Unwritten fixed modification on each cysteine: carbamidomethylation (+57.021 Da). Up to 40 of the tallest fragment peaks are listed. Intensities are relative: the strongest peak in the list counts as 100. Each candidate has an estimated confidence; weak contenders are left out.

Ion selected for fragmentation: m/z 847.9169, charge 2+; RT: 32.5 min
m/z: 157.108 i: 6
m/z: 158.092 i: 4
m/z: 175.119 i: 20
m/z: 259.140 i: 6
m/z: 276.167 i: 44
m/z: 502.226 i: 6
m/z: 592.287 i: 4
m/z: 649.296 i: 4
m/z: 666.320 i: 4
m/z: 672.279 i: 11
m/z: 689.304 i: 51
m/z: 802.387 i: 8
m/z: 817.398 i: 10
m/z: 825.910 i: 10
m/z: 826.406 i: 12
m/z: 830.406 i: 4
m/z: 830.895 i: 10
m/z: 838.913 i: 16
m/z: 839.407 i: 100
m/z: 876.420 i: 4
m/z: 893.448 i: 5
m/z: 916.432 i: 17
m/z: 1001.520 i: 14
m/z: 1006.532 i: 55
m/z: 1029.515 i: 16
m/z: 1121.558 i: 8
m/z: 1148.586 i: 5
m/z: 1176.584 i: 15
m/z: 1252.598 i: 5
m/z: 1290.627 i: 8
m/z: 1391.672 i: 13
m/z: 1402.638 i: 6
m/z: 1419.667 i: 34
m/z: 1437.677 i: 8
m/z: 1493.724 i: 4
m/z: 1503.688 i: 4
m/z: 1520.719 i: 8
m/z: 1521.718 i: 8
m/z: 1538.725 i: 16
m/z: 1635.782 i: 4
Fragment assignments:
y1-18 157.108
y1-17 158.092
y1 175.119
y2-17 259.140
y2 276.167
y4-17 502.226
y5-17 649.296
y5 666.320
b6-17 672.279
b6 689.304
b7 802.387
parent-18(2+) 838.913
parent-17(2+) 839.407
y7-17 876.420
y7 893.448
b8 916.432
a9 1001.520
y8 1006.532
b9 1029.515
y9 1121.558
a10 1148.586
b10 1176.584
y10 1252.598
b11 1290.627
a12 1391.672
b12-17 1402.638
b12 1419.667
y12 1437.677
b13-17 1503.688
b13 1520.719
b13 13C 1521.718
y13 1538.725
Likeliest peptide: RTGQMDINIFNETR, 0.99
Modified residues: none | Calculated monoisotopic mass: 1693.8206 Da | Bond coverage: 12 of 13 | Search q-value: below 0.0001 | Protein match: Uncharacterized protein (Fjoh_0609, A5FMC3) | Measured neutral mass: 1693.819 Da | Stretches of unproven order: G3-Q4

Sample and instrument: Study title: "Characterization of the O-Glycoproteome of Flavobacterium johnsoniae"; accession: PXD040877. The sample derives from Flavobacterium johnsoniae UW101. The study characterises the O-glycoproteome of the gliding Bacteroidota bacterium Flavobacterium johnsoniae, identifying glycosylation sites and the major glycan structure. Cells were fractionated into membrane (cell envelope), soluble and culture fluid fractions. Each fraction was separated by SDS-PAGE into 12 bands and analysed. Sample details: strain: UW101; extract: SDS-PAGE gel bands, trypsin digest. Protease: trypsin. Instrument | Orbitrap Fusion Lumos.